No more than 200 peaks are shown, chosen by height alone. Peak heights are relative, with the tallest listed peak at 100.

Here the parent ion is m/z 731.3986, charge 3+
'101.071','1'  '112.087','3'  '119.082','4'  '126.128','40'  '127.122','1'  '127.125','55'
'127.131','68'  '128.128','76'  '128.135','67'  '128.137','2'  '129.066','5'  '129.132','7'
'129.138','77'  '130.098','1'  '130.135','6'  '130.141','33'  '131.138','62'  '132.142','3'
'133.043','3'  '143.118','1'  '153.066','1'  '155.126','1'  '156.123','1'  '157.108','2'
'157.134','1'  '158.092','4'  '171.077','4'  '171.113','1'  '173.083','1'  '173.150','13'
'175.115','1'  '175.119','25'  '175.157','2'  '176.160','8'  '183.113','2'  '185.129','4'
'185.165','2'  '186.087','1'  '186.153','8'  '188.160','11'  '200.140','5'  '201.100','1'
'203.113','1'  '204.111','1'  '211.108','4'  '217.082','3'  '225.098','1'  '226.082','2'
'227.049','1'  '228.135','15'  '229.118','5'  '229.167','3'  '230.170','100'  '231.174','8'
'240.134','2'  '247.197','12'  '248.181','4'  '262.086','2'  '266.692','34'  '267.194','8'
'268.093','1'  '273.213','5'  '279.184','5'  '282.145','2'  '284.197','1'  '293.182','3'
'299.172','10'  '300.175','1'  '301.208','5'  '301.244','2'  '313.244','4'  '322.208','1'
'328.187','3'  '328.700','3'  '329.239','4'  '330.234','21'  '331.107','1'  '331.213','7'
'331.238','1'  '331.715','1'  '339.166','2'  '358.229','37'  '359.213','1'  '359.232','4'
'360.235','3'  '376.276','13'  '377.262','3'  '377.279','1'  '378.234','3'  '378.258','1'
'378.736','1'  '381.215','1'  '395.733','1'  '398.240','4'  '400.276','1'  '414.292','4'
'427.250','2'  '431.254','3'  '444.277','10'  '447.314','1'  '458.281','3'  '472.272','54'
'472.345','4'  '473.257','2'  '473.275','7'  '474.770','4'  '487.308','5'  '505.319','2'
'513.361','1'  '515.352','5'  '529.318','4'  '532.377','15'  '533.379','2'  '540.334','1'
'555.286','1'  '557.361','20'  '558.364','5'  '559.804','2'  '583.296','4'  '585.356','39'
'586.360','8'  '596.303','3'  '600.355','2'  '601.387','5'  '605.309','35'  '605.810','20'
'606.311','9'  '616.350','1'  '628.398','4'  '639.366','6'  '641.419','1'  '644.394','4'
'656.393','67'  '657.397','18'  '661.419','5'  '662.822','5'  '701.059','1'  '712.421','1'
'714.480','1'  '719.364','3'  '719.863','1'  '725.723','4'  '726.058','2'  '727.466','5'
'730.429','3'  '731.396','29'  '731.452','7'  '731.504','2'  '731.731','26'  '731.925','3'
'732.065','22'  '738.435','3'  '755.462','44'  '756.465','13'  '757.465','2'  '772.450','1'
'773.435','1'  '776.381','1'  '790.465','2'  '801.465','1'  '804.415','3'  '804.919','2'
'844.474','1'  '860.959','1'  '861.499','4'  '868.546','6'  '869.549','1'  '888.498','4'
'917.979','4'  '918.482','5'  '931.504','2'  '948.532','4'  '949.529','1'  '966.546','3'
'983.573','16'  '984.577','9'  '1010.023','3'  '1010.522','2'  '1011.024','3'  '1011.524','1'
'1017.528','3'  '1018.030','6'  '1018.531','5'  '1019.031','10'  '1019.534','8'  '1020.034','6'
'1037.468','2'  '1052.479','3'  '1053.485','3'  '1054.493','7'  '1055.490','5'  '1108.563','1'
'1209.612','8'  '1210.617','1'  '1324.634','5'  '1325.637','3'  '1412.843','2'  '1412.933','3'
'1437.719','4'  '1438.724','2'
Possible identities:
1. (+229.16)-QNLAVIDTC(+57.02)SAEEK(+229.16)R 0.99
Modifications: a TMT 6/10/11-plex tag on the N-terminus, carbamidomethylation on C9 and a TMT 6/10/11-plex tag on K14; Precursor error: +3.1 ppm; Share of listed intensity explained: 83%; Organism: Emiliania huxleyi; Neutral mass: 2191.174 Da; Residues the ladder does not order: none
Ion assignments: 101.071 = Imm-Q, 112.087 = Imm-R-NH3, 126.128 = tag reporter, 127.122 = tag reporter, 127.125 = tag reporter, 127.131 = tag reporter, 128.128 = tag reporter, 128.135 = tag reporter, 128.137 = tag reporter, 129.132 = tag reporter, 129.138 = tag reporter, 130.135 = tag reporter, 130.141 = tag reporter, 131.138 = tag reporter, 132.142 = tag reporter isotope, 133.043 = Imm-C(cam), 143.118 = internal AV-CO, 157.108 = y1-H2O, 157.134 = internal LA-CO, 158.092 = y1-NH3, 171.113 = internal AV, 175.119 = y1, 185.129 = internal LA, 200.140 = internal NL-CO, 217.082 = internal DT, 228.135 = internal NL, 229.118 = internal ID, 230.170 = whole tag, 231.174 = whole tag isotope, 262.086 = internal TC(+57.02), 266.692 = y2²⁺, 267.194 = y2²⁺ isotope, 284.197 = internal LAV, 299.172 = internal NLA, 300.175 = internal NLA isotope, 322.208 = y3-H2O²⁺, 328.187 = internal VID, 330.234 = a1, 331.213 = y3²⁺, 331.238 = a1 isotope, 331.715 = y3²⁺ isotope, 358.229 = b1, 359.232 = b1 isotope, 395.733 = y4²⁺, 398.240 = internal NLAV, 431.254 = y5²⁺, 444.277 = a2, 472.272 = b2, 473.275 = b2 isotope, 474.770 = y6²⁺, 487.308 = internal EK(+229.16), 515.352 = y2-NH3, 532.377 = y2, 533.379 = y2 isotope, 557.361 = a3, 558.364 = a3 isotope, 585.356 = b3, 586.360 = b3 isotope, 596.303 = y8-H2O²⁺, 605.309 = y8²⁺, 605.810 = y8²⁺ isotope, 606.311 = y8²⁺ 2nd isotope, 616.350 = internal EEK(+229.16), 628.398 = a4, 639.366 = b4-NH3, 644.394 = y3-NH3, 656.393 = b4, 657.397 = b4 isotope, 661.419 = y3, 662.822 = y9²⁺, 719.364 = y10²⁺, 719.863 = y10²⁺ isotope, 725.723 = prec-NH3³⁺, 726.058 = prec-NH3³⁺ isotope, 727.466 = a5, 731.396 = prec³⁺, 731.731 = prec³⁺ isotope, 732.065 = prec³⁺ 2nd isotope, 738.435 = b5-NH3, 755.462 = b5, 756.465 = b5 isotope, 757.465 = b5 2nd isotope, 772.450 = y4-H2O, 773.435 = y4-NH3, 790.465 = y4, 804.415 = y12²⁺, 804.919 = y12²⁺ isotope, 844.474 = y5-NH3, 860.959 = y13²⁺, 861.499 = y5, 868.546 = b6, 869.549 = b6 isotope, 917.979 = y14²⁺, 918.482 = y14²⁺ isotope, 931.504 = y6-NH3, 948.532 = y6, 949.529 = y6 isotope, 966.546 = b7-NH3, 983.573 = b7, 984.577 = b7 isotope, 1108.563 = y7, 1209.612 = y8, 1210.617 = y8 isotope, 1324.634 = y9, 1325.637 = y9 isotope, 1437.719 = y10, 1438.724 = y10 isotope

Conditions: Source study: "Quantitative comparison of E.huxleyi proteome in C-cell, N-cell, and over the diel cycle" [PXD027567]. Origin (species): Emiliania huxleyi. Digestion: trypsin. Instrument: Q Exactive HF, HCD.